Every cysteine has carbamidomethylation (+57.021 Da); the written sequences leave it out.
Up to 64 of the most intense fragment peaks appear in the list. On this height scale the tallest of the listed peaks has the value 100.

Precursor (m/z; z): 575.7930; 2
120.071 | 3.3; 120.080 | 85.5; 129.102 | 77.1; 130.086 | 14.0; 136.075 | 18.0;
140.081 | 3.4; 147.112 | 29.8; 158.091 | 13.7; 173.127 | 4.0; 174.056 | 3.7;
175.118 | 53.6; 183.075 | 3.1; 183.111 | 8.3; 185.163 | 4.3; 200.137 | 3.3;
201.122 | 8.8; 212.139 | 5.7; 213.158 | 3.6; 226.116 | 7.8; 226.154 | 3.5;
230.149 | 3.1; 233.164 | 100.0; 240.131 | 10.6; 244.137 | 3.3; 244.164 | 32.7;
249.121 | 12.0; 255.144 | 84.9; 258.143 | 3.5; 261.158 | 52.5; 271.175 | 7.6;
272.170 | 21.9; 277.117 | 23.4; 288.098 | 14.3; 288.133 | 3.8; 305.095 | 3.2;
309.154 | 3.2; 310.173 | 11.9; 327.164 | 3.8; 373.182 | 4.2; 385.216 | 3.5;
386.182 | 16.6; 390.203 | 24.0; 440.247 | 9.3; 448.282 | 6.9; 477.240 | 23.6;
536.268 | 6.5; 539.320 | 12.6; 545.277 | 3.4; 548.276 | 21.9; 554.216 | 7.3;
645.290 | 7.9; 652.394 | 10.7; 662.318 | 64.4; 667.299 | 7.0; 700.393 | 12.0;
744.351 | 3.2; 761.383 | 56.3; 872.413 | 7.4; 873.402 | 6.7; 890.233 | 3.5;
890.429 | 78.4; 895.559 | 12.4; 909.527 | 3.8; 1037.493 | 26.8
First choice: IFEVNASSQR (99%)
PTMs: none
Formula: C49H79N15O17
Calculated mass: 1149.5778 Da
Intensity explained: 56%
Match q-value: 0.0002
Source protein: ATPase family AAA domain-containing protein 5 (Atad5, Q4QY64)
Location: 1140-1149
Organism: Mus musculus
Precursor neutral mass: 1149.571 Da
Residues the ladder does not order: S8-Q9
Fragment matches:
120.071 | 3.3 = none; 120.080 | 85.5 = imm(F); 129.102 | 77.1 = none; 130.086 | 14.0 = none; 136.075 | 18.0 = none;
140.081 | 3.4 = none; 147.112 | 29.8 = none; 158.091 | 13.7 = y1-NH3+; 173.127 | 4.0 = none; 174.056 | 3.7 = none;
175.118 | 53.6 = y1+; 183.075 | 3.1 = none; 183.111 | 8.3 = none; 185.163 | 4.3 = none; 200.137 | 3.3 = none;
201.122 | 8.8 = none; 212.139 | 5.7 = none; 213.158 | 3.6 = none; 226.116 | 7.8 = none; 226.154 | 3.5 = none;
230.149 | 3.1 = none; 233.164 | 100.0 = a2+; 240.131 | 10.6 = none; 244.137 | 3.3 = none; 244.164 | 32.7 = none;
249.121 | 12.0 = int(FE-CO); 255.144 | 84.9 = none; 258.143 | 3.5 = none; 261.158 | 52.5 = b2+; 271.175 | 7.6 = none;
272.170 | 21.9 = none; 277.117 | 23.4 = int(FE); 288.098 | 14.3 = none; 288.133 | 3.8 = none; 305.095 | 3.2 = none;
309.154 | 3.2 = none; 310.173 | 11.9 = none; 327.164 | 3.8 = none; 373.182 | 4.2 = y3-NH3+; 385.216 | 3.5 = none;
386.182 | 16.6 = none; 390.203 | 24.0 = b3+; 440.247 | 9.3 = none; 448.282 | 6.9 = none; 477.240 | 23.6 = y4+;
536.268 | 6.5 = none; 539.320 | 12.6 = none; 545.277 | 3.4 = none; 548.276 | 21.9 = y5+; 554.216 | 7.3 = none;
645.290 | 7.9 = y6-NH3+; 652.394 | 10.7 = none; 662.318 | 64.4 = y6+; 667.299 | 7.0 = none; 700.393 | 12.0 = none;
744.351 | 3.2 = b7-NH3+; 761.383 | 56.3 = b7+; 872.413 | 7.4 = y8-H2O+; 873.402 | 6.7 = y8-NH3+; 890.233 | 3.5 = none;
890.429 | 78.4 = y8+; 895.559 | 12.4 = none; 909.527 | 3.8 = none; 1037.493 | 26.8 = y9+

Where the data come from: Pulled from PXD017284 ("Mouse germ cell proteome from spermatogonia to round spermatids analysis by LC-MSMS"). The sample was prepared from Mus musculus. The proteins were cleaved with trypsin. Spectra from Q Exactive HF, fragmentation method HCD.